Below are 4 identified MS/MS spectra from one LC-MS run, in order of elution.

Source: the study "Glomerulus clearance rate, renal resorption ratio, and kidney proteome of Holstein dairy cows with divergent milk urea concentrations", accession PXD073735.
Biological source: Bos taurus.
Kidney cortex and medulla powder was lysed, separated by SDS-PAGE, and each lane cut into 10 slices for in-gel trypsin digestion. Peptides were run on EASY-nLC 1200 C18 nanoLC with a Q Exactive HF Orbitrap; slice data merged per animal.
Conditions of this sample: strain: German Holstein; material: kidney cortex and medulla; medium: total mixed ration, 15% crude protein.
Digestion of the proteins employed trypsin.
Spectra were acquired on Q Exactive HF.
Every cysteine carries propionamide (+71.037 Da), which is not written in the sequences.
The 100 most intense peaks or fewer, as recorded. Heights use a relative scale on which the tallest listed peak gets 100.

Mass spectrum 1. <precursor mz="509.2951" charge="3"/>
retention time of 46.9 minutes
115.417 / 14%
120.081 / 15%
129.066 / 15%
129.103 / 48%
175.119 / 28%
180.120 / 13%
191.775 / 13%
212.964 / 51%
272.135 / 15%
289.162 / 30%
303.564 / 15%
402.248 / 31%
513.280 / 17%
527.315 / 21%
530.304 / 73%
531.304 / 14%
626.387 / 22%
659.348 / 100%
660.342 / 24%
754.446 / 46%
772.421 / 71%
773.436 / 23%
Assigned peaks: 175.119 [y1 +R], 289.162 [y2 +N], 402.248 [y3 +L], 530.304 [y4 +Q], 659.348 [y5 +E], 527.315 [b5], 626.387 [b6 +V], 754.446 [b7 +Q], 272.135 [y2-NH3], 513.280 [y4-NH3], 531.304 [y4 iso1]
Rank 1: VKLADVQIEQLNR, confident
Mods: none | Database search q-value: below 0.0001 | Order not shown by the fragments: V1-D5

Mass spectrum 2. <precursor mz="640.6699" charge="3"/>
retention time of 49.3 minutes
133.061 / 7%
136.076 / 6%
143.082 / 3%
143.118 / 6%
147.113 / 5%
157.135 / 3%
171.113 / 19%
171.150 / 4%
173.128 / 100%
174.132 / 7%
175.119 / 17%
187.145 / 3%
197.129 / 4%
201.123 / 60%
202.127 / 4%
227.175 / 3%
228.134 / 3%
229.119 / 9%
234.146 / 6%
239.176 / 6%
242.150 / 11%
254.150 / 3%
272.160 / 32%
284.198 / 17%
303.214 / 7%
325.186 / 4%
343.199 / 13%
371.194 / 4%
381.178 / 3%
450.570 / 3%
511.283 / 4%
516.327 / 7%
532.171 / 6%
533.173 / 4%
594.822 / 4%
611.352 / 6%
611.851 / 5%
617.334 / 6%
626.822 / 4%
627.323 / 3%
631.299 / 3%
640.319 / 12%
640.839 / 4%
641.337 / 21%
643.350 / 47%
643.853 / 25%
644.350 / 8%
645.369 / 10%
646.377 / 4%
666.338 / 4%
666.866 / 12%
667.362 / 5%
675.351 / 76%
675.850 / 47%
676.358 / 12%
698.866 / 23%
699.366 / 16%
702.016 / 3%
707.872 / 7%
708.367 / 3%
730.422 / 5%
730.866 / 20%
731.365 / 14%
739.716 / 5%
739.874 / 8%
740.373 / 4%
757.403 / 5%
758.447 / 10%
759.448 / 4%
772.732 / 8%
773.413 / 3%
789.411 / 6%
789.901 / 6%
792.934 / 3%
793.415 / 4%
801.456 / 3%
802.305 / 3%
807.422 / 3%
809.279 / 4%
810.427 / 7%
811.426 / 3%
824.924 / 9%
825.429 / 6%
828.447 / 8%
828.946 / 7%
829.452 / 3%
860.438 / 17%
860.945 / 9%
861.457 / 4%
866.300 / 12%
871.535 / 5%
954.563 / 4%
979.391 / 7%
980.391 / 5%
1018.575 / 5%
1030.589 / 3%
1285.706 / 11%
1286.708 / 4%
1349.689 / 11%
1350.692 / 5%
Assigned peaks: 175.119 [y1 +R], 303.214 [y2 +K], 516.327 [y4 +NV], 645.369 [y5 +E], 758.447 [y6 +L], 871.535 [y7 +L], 1018.575 [y8 +M(+15.99)], 626.822 [y10++ +SM(+15.99)], 1349.689 [y11 +P], 675.351 [y11++], 739.874 [y12++ +E], 789.411 [y13++ +V], 824.924 [y14++ +A], 860.438 [y15++ +A], 201.123 [b2 +SL], 272.160 [b3 +A], 343.199 [b4 +A], 594.822 [y10-CH4SO++], 643.350 [y11-CH4SO++], 666.338 [y11-H2O++], 707.872 [y12-CH4SO++], 730.866 [y12-H2O++], 757.403 [y13-CH4SO++], 828.447 [y15-CH4SO++], 254.150 [b3-H2O], 325.186 [b4-H2O], 173.128 [a2], 143.082 [AA internal], 143.118 [AV-CO internal], 171.113 [AV internal], 227.175 [LL internal], 229.119 [VE internal], 242.150 [AAV internal], 371.194 [AAVE internal], 174.132 [a2 iso1], 202.127 [b2 iso1], 627.323 [y10++ iso1], 643.853 [y11-CH4SO++ iso1], 644.350 [y11-CH4SO++ iso2], 646.377 [y5 iso1], 675.850 [y11++ iso1], 676.358 [y11++ iso2], 708.367 [y12-CH4SO++ iso1], 731.365 [y12-H2O++ iso1], 740.373 [y12++ iso1], 759.448 [y6 iso1], 825.429 [y14++ iso1], 828.946 [y15-CH4SO++ iso1], 829.452 [y15-CH4SO++ iso2], 860.945 [y15++ iso1], 1350.692 [y11 iso1]
Rank 1: SLAAVEPSM(+15.99)M(+15.99)LLENVKR, confident
Mods: oxidation on M9 and oxidation on M10 | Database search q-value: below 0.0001 | Order not shown by the fragments: S1-L2, S8-M9, N14-V15

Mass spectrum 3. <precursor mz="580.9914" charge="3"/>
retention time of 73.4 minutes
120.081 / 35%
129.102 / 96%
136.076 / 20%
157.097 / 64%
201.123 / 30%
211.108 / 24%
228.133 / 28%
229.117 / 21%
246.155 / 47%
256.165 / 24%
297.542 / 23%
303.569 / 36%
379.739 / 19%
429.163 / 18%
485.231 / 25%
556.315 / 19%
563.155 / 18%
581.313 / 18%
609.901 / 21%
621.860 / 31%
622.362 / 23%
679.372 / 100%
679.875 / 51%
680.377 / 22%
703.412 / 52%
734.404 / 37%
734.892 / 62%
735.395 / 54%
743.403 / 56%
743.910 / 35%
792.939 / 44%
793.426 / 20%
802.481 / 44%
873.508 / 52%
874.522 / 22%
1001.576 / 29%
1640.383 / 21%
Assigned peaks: 246.155 [y2 +AR], 703.412 [y6], 802.481 [y7 +V], 873.508 [y8 +A], 1001.576 [y9 +Q], 621.860 [y11++ +LQ], 679.372 [y12++ +D], 743.403 [y13++ +Q], 792.939 [y14++ +V], 157.097 [b2 +GV], 256.165 [b3 +V], 556.315 [y10-H2O++], 734.404 [y13-H2O++], 734.892 [y13-NH3++], 129.102 [a2], 201.123 [DL-CO internal], 228.133 [VQ internal], 229.117 [DL internal], 485.231 [QDLQ internal], 622.362 [y11++ iso1], 679.875 [y12++ iso1], 680.377 [y12++ iso2], 735.395 [y13-NH3++ iso1], 743.910 [y13++ iso1]
Rank 1: GVVQDLQQAVSKLEAR, confident
Mods: none | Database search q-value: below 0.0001 | Order not shown by the fragments: G1-V2, L6-Q7, S11-E14, A15-R16

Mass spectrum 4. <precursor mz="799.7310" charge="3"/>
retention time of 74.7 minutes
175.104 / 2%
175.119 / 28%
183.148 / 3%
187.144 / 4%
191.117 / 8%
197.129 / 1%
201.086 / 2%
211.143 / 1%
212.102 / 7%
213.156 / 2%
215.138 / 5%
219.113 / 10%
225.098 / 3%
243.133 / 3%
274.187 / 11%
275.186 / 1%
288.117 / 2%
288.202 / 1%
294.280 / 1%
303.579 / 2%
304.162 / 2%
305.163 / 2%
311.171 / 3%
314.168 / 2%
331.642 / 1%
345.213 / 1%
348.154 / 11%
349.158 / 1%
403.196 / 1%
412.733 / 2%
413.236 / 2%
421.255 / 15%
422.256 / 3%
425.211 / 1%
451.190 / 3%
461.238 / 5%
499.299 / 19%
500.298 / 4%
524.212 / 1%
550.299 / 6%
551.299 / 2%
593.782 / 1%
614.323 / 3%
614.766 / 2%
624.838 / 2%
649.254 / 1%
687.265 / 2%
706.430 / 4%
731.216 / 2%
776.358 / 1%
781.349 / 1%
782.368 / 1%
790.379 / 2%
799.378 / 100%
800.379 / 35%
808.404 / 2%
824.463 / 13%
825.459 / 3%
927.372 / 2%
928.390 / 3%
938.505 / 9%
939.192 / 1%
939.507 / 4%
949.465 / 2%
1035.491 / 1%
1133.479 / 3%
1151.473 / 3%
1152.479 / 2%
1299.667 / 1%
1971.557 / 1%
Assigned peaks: 175.119 [y1 +R], 288.202 [y2 +L], 499.299 [y4 +PN], 614.323 [y5 +D], 824.463 [y7 +PI], 412.733 [y7++], 938.505 [y8 +N], 624.838 [y11++ +PNV], 215.138 [b2 +TL], 790.379 [b6], 461.238 [y8-NH3++], 197.129 [b2-H2O], 187.144 [a2], 183.148 [PI-CO internal], 211.143 [PI internal], 212.102 [NP internal], 311.171 [PNV internal], 425.211 [NPNV internal], 413.236 [y7++ iso1], 500.298 [y4 iso1], 939.507 [y8 iso1]
Rank 1: TLFNQWMNNPNVNPIDPNLR, confident
Mods: none | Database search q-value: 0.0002 | Order not shown by the fragments: T1-L2, F3-W6, M7-N9, P10-V12, P14-I15, P17-N18